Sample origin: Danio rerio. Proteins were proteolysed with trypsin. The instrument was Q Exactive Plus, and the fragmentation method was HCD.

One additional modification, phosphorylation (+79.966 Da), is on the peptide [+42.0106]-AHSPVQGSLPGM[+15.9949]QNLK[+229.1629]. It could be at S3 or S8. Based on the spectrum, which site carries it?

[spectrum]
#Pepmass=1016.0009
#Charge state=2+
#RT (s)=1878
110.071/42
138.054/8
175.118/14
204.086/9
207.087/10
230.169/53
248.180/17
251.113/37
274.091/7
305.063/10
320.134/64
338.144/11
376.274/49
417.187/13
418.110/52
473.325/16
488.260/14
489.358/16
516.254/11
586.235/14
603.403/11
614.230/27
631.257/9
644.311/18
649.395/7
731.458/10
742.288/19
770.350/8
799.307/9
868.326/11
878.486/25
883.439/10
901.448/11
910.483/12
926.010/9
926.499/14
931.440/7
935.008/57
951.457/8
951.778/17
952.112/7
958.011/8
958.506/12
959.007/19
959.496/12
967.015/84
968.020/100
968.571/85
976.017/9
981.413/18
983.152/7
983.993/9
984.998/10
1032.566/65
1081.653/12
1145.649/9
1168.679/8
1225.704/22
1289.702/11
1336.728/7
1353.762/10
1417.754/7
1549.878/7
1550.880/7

Fits S3, not S8: b3 at 418.110, b5 at 614.230 and b6 at 742.288. The modification is on S3: [+42.0106]-AHS[+79.9663]PVQGSLPGM[+15.9949]QNLK[+229.1629].

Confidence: secure, 99%
Peak annotations: imm. H (110.071) | tag ion (230.169) | b2 (251.113) | internal-HS[+79.9663] (305.063) | b3-H3PO4 (320.134) | y1 (376.274) | b4-H3PO4 (417.187) | b3 (418.110) | y2 (489.358) | b5-H3PO4 (516.254) | a5 (586.235) | y3 (603.403) | b5 (614.230) | b6-H3PO4 (644.311) | y4 (731.458) | b6 (742.288) | b7 (799.307) | b8-H2O (868.326) | y5 (878.486) | b9-H3PO4 (901.448) | y15-H3PO4++ (910.483) | precursor-H3PO4++ (967.015) | y7-CH4SO (968.571) | b9-H2O (981.413) | precursor-CH4SO++ (983.993) | y7 (1032.566) | y8-CH4SO (1081.653) | y8 (1145.649) | y9-CH4SO (1168.679) | y10-CH4SO (1225.704) | y10 (1289.702) | y11-CH4SO (1353.762) | y11 (1417.754) | y13-CH4SO (1549.878) | y13-CH4SO M+1 (1550.880)